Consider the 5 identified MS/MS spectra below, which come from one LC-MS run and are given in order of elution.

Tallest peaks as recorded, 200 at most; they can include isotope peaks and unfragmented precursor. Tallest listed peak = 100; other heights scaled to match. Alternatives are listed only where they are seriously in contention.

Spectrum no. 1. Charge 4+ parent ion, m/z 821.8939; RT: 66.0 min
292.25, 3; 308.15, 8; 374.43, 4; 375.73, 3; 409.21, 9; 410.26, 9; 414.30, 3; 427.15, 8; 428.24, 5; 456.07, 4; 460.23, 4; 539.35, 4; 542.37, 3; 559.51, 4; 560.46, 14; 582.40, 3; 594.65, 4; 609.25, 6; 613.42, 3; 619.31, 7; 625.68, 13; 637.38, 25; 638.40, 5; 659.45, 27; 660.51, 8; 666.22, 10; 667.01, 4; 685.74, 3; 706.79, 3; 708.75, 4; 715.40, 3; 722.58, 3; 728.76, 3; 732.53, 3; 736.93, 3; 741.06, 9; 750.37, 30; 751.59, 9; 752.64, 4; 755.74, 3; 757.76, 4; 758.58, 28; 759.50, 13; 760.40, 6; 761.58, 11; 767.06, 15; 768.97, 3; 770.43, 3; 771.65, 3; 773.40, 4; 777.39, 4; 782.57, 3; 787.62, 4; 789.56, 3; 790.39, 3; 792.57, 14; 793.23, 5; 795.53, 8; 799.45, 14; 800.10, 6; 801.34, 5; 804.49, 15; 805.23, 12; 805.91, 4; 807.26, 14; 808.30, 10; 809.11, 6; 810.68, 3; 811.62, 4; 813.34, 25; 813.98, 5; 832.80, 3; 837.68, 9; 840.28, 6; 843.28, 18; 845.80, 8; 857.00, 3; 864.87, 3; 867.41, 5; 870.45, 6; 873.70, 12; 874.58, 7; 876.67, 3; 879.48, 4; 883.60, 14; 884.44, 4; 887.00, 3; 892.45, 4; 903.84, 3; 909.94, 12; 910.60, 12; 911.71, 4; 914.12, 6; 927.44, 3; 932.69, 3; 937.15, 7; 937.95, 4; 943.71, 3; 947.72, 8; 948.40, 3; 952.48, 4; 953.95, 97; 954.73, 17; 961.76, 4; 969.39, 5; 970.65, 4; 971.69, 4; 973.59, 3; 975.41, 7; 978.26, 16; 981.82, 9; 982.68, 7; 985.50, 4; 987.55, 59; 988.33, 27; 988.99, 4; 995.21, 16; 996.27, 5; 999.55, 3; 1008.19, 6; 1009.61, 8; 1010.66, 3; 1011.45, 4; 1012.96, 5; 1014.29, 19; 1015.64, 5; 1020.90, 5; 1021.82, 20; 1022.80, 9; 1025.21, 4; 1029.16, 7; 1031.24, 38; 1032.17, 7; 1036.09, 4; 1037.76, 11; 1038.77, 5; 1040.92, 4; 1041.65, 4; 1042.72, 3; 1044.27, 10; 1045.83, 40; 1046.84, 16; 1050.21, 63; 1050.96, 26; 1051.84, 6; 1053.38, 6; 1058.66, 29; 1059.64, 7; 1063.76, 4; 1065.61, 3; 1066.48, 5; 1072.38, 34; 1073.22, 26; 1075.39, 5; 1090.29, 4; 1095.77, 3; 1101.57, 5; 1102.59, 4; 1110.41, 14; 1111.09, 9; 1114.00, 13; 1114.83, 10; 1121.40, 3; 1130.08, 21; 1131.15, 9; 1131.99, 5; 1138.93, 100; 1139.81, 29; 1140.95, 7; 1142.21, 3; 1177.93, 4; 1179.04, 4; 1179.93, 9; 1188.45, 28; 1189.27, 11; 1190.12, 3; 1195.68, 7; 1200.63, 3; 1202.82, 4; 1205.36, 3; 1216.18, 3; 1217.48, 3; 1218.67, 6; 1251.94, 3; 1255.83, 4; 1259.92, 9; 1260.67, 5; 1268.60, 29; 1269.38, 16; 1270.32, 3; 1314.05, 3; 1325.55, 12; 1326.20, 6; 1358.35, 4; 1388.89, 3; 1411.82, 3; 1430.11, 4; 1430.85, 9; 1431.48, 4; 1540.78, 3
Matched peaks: 560.46 y5+, 659.45 y6+ +V, 758.58 y7+ +V, 987.55 y9+ +ND, 1058.66 y10+ +A, 625.68 y17+++, 995.21 y18++ +D, 1045.83 y19++ +T, 1110.41 y20++ +E, 1138.93 y21++ +G, 1188.45 y22++ +V, 792.57 y22+++, 883.60 y24+++ +IC(+57.02), 953.95 y26+++ +PI, 1031.24 y28+++ +MT, 427.15 b4+, 637.38 b6+ +PI, 750.37 b7+ +I, 910.60 b8+ +C(+57.02), 1009.61 b9+ +V, 1066.48 b10+ +G, 1195.68 b11+ +E, 1540.78 b14+ +TDE, 978.26 b17++ +ERE, 1021.82 b18++ +S, 1050.21 b19++ +G, 1114.00 b20++ +K, 767.06 b21+++ +A, 542.37 y5-H2O+, 409.21 b4-H2O+, 638.40 b6+ iso1, 660.51 y6+ iso1, 759.50 y7+ iso1, 911.71 b8+ iso1, 1010.66 b9+ iso1, 1059.64 y10+ iso1
Best hit: HGMTPIIC(+57.02)VGETDEERESGKANDVVGEQVK (99%)

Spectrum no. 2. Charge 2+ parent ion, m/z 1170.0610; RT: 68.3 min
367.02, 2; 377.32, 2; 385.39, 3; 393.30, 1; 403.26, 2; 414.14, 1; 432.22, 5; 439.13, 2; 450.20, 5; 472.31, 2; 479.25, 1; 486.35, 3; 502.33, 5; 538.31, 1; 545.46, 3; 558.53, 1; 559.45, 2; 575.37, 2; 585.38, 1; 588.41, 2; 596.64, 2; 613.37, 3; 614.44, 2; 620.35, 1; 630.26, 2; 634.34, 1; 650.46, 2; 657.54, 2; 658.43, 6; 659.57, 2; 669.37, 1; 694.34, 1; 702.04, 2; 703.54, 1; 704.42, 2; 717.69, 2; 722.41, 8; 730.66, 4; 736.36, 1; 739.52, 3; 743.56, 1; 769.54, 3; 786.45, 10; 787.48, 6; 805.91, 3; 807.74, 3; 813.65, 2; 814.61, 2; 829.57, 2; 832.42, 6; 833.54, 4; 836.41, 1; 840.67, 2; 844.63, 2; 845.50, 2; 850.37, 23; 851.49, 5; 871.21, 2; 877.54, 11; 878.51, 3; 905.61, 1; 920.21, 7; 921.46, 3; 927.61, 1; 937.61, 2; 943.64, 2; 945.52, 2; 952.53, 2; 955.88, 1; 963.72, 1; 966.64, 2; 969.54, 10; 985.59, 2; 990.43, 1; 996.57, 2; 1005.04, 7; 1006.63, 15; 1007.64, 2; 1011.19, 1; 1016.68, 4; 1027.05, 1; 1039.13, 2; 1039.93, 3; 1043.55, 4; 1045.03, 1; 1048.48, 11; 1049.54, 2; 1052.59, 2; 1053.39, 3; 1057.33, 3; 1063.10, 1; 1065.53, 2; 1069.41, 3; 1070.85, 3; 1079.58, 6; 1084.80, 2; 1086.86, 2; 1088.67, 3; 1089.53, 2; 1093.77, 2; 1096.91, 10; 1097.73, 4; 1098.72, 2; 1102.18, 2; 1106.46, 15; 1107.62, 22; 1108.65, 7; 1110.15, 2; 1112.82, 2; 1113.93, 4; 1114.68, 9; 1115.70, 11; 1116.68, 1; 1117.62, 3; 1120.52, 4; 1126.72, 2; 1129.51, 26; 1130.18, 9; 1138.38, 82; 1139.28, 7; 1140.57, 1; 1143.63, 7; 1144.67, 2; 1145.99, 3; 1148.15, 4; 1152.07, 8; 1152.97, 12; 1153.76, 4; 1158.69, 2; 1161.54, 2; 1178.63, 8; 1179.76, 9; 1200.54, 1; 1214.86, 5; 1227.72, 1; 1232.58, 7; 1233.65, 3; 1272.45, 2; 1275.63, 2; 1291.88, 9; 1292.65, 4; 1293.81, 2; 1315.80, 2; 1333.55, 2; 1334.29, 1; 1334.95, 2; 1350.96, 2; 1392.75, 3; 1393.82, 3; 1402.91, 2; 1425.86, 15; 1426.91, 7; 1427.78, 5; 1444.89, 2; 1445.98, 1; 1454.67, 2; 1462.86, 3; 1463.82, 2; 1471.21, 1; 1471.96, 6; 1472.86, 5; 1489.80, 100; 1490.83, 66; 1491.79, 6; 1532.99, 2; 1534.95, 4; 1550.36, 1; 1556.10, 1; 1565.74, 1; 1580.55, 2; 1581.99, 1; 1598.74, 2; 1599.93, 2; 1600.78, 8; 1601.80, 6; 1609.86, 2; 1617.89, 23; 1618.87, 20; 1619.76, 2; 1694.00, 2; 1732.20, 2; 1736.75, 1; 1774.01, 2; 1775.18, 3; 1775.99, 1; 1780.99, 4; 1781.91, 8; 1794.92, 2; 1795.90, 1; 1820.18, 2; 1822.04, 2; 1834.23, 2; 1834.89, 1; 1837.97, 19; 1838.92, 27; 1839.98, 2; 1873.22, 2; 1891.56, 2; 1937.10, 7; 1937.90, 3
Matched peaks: 432.22 y3+ +QER, 545.46 y4+ +L, 877.54 y7+ +M(+15.99)GQ, 1006.63 y8+ +E, 1107.62 y9+ +T, 1178.63 y10+ +A, 1291.88 y11+ +L, 1392.75 y12+ +T, 1489.80 y13+ +P, 1617.89 y14+ +Q, 1780.99 y15+ +Y, 1837.97 y16+ +G, 1937.10 y17+ +V, 1096.91 y20++ +PSA, 502.33 b5+, 559.45 b6+ +G, 722.41 b7+ +Y, 850.37 b8+ +Q, 1048.48 b10+ +PT, 1462.86 b14+, 1609.86 b15+ +M(+15.99), 1599.93 y14-H2O+, 1600.78 y14-NH3+, 704.42 b7-H2O+, 832.42 b8-H2O+, 1143.63 b11-H2O+, 1315.80 b13-H2O+, 851.49 b8+ iso1, 878.51 y7+ iso1, 1007.64 y8+ iso1, 1049.54 b10+ iso1, 1108.65 y9+ iso1, 1393.82 y12+ iso1, 1463.82 b14+ iso1, 1490.83 y13+ iso1, 1601.80 y14-NH3+ iso1, 1618.87 y14+ iso1
Best hit: M(+15.99)PSAVGYQPTLATEM(+15.99)GQLQER (90%)

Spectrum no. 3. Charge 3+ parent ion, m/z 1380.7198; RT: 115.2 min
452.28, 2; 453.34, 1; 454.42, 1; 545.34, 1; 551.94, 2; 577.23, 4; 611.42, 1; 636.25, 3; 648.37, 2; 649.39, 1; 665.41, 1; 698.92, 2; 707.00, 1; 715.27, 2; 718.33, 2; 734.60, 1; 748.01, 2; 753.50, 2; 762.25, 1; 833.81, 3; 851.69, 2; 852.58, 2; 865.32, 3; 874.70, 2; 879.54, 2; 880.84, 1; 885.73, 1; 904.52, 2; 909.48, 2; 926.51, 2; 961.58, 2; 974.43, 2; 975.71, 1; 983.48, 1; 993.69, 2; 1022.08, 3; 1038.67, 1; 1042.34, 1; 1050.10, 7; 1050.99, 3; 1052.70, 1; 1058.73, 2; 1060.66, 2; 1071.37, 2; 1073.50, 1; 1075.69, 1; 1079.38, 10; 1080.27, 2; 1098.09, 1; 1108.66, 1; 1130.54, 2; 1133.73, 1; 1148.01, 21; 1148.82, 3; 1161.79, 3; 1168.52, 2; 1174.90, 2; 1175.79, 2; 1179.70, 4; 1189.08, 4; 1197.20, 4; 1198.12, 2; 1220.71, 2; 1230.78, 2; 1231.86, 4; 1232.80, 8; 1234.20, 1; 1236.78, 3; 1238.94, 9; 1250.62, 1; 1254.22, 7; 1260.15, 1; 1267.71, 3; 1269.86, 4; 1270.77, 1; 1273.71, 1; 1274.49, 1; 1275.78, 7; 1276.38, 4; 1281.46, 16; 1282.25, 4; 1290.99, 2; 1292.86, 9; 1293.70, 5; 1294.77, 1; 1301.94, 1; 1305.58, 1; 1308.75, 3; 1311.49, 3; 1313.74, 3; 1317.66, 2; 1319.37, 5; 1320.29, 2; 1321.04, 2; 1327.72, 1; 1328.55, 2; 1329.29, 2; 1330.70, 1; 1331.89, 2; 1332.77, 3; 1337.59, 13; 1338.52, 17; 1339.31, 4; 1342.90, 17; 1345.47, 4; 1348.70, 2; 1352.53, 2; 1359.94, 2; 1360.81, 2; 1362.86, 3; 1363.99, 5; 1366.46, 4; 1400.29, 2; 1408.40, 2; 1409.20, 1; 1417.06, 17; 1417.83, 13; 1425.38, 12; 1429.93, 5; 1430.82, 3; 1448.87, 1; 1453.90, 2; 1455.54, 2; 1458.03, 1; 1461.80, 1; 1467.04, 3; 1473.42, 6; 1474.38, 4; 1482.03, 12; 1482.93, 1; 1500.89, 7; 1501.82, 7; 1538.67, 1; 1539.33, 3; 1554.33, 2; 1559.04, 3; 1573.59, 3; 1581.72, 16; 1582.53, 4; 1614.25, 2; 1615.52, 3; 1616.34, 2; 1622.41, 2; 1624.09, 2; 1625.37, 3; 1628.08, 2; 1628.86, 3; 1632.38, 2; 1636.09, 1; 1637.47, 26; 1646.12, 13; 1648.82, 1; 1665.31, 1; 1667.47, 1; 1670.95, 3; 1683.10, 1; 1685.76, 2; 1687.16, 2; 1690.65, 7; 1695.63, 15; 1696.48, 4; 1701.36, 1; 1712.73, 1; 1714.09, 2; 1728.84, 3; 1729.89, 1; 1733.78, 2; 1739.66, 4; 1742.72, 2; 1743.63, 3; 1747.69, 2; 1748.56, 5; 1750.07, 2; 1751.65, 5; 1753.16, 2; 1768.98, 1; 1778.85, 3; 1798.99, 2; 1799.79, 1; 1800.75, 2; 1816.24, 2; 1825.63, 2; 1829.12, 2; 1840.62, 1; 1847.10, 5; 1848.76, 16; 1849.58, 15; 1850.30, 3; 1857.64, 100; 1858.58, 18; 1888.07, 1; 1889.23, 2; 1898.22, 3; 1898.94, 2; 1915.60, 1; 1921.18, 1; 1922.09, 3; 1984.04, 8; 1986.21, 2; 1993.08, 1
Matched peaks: 1292.86 y12+, 1429.93 y13+ +H, 1500.89 y14+ +A, 1079.38 y21++, 1148.01 y22++ +H, 1197.20 y23++ +V, 1337.59 y26++ +PAL, 1417.06 y28++ +GT, 1751.65 y34++, 1281.46 y37+++ +KPN, 1179.70 b11+, 1308.75 b12+ +E, 1467.04 b14+ +GT, 1847.10 b18+, 1690.65 b33++, 1161.79 b11-H2O+, 1581.72 y31++ or b31-H2O++, 1293.70 y12+ iso1, 1430.82 y13+ iso1, 1501.82 y14+ iso1
Best hit: DAIKPNLVQSIEGTPALVHGGPFANIAHGC(+57.02)NSILATETAR (90%)

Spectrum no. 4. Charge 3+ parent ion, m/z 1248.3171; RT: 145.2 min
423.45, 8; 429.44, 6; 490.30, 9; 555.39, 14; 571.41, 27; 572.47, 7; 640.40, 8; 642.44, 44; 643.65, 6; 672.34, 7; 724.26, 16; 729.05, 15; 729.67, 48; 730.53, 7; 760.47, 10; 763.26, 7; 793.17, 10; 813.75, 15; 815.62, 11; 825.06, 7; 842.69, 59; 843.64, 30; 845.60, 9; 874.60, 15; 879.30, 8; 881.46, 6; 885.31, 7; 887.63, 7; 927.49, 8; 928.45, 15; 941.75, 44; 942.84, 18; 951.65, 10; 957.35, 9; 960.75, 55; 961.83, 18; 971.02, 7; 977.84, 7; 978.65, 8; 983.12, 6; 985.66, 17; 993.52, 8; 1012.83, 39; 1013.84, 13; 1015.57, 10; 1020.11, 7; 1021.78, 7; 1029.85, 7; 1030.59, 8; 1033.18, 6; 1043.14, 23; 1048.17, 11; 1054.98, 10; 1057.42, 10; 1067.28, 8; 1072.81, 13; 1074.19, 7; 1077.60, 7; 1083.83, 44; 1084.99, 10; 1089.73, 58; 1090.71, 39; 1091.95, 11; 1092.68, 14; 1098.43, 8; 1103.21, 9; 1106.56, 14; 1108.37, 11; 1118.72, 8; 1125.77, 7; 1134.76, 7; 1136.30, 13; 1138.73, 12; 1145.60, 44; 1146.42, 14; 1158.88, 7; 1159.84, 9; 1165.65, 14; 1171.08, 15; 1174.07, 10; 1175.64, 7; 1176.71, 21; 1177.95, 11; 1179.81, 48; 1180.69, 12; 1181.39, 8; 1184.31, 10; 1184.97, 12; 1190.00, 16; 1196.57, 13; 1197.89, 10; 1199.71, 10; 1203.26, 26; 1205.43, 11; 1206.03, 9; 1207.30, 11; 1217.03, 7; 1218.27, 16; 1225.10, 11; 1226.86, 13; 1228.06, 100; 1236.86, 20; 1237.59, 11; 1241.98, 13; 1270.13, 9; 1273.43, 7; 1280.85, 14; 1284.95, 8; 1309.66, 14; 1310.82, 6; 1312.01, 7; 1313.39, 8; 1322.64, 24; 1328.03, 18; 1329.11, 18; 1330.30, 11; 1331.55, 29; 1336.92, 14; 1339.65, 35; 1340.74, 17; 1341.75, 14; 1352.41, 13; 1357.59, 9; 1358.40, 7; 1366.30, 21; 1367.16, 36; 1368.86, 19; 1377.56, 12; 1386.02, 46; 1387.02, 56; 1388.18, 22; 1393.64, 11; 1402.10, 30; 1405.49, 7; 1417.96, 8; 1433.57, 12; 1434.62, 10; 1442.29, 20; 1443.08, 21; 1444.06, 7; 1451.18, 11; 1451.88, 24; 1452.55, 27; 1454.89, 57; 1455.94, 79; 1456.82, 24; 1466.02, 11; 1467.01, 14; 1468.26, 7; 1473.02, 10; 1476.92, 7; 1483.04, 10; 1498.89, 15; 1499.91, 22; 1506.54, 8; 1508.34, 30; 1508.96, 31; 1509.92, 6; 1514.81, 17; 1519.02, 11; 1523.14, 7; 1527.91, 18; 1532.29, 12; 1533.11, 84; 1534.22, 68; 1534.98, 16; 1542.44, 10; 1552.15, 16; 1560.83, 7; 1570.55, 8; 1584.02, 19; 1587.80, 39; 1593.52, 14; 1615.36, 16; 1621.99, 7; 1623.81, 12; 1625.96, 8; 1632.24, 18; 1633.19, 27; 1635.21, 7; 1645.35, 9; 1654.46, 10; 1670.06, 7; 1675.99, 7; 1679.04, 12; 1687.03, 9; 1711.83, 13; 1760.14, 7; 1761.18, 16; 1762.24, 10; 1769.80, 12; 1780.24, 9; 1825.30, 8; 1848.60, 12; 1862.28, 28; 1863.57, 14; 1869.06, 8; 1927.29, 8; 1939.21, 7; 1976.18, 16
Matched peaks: 642.44 y6+, 729.67 y7+ +S, 842.69 y8+ +I, 941.75 y9+ +V, 1012.83 y10+ +A, 1083.83 y11+ +A, 1184.97 y12+ +T, 1241.98 y13+ +G, 1386.02 y15+ +GS, 1533.11 y16+ +F, 1761.18 y18+ +EV, 1862.28 y19+ +T, 1145.60 y23++, 1328.03 y26++ +SYD, 1466.02 y28++ +FE, 571.41 b5+, 960.75 b8+ +ELF, 1089.73 b9+ +E, 1176.71 b10+ +S, 1454.89 b12+ +YD, 1179.81 b20++, 1366.30 b25++, 1402.10 b26++ +A, 429.44 y4-NH3+, 1621.99 b14-H2O+, 983.12 b17-H2O++, 572.47 b5+ iso1, 730.53 y7+ iso1, 843.64 y8+ iso1, 942.84 y9+ iso1, 961.83 b8+ iso1, 1013.84 y10+ iso1, 1084.99 y11+ iso1, 1090.71 b9+ iso1, 1534.22 y16+ iso1, 1762.24 y18+ iso1
Best hit: RVSIDELFESYDKGELTEVFGSGTAAVISPVGTLR (99%)

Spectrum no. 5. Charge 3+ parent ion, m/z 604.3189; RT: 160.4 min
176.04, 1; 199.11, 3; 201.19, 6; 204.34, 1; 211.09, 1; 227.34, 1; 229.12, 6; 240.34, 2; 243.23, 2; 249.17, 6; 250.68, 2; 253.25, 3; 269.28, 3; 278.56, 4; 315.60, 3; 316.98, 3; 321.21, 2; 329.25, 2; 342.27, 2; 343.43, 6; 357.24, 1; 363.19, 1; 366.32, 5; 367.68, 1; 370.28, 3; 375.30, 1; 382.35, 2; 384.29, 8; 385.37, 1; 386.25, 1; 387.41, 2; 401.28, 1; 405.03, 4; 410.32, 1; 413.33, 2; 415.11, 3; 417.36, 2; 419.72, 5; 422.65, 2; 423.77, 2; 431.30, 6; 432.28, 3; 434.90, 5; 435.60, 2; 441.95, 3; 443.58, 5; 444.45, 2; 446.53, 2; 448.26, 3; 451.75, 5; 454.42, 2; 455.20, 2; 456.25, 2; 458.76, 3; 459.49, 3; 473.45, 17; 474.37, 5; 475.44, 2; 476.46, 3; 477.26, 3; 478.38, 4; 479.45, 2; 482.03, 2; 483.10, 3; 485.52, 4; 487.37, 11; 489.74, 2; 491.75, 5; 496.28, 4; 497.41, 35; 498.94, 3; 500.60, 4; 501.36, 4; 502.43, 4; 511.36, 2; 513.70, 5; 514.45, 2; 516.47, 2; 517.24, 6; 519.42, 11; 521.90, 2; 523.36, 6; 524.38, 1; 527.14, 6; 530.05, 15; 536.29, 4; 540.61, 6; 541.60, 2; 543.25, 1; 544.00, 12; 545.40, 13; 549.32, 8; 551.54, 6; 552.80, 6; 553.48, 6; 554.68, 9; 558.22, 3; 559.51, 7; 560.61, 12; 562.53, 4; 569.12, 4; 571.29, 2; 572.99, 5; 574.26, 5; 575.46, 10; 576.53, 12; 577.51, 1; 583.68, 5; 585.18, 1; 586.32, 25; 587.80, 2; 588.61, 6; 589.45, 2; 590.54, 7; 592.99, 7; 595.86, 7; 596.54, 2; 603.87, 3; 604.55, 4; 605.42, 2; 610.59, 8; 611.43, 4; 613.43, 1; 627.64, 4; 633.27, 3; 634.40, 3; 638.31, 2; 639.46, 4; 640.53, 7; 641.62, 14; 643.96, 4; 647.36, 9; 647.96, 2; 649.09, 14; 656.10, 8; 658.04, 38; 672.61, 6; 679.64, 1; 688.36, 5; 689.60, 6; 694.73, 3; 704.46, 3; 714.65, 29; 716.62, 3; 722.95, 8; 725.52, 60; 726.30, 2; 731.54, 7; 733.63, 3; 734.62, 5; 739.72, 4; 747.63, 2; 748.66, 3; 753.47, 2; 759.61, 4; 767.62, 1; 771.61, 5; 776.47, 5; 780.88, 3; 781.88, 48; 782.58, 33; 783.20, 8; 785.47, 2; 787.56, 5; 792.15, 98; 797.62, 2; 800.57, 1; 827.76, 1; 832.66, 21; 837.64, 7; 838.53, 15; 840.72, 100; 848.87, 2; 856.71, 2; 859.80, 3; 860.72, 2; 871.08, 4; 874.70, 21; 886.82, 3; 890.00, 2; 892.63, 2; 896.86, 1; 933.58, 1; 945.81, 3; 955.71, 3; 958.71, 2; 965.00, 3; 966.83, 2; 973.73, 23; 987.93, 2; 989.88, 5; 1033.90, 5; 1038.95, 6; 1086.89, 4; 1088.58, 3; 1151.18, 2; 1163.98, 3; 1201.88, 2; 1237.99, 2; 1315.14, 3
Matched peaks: 269.28 y2+ +HL, 384.29 y3+ +D, 497.41 y4+ +L, 725.52 y6+ +DI, 838.53 y7+ +I, 641.62 y11++, 792.15 y14++ +SDV, 431.30 b4+, 759.61 b7+ +VTK, 874.70 b8+ +D, 973.73 b9+ +V, 487.37 b9++, 544.00 b10++ +I, 658.04 b12++ +DI, 714.65 b13++ +L, 840.72 b15++ +DH, 783.20 y14-H2O++, 649.09 b12-H2O++, 385.37 y3+ iso1, 432.28 b4+ iso1
Best hit: DISDVTKDVIDILDHL (99%)

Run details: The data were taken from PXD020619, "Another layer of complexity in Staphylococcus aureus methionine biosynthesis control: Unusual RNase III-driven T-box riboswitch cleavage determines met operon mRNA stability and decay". Organism(s): Staphylococcus aureus subsp. aureus str. Newman. Recorded for this sample: strain: Newman; material: cells; medium: chemically defined medium without methionine; treatment: methionine addition after methionine deprivation; dose: 10 mM methionine; time: 60 min after methionine addition; method: Orbitrap Elite, label-free. Protein digestion was performed with trypsin. Fragmentation by CID. Fragment m/z values are accurate only to about 0.5.